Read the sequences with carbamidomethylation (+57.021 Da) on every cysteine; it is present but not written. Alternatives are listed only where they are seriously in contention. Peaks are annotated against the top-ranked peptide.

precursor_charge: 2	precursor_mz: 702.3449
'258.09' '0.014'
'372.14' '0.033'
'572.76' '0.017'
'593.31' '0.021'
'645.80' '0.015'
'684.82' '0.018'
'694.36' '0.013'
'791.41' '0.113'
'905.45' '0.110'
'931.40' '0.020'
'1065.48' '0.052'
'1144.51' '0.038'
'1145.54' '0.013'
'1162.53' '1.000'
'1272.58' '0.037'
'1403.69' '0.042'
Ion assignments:
- 593.31: y5
- 694.36: y6 +T
- 791.41: y7 +P
- 905.45: y8 +N
- 1065.48: y9 +C
- 1162.53: y10 +P
- 645.80: y11 2+ +Q
- 572.76: y10-H2O 2+
- 1272.58: y11-H2O
- 1403.69: prec
- 258.09: int. PC
- 372.14: int. PCN
Rank 1: LQPCNPTFVDGR 99%
Molecular formula: C60H94N18O19S
Calculated mass: 1402.6663 Da
Error: +6.3 ppm
Matched intensity: 94%
Bond coverage: 7 of 11
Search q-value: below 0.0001
Order not shown by the fragments: F8-R12

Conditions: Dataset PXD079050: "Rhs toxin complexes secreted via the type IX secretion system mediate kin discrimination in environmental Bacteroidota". Sample: Chryseobacterium nematophagum. Enzymatic digestion was performed using trypsin. Mass spectrometer used: timsTOF HT.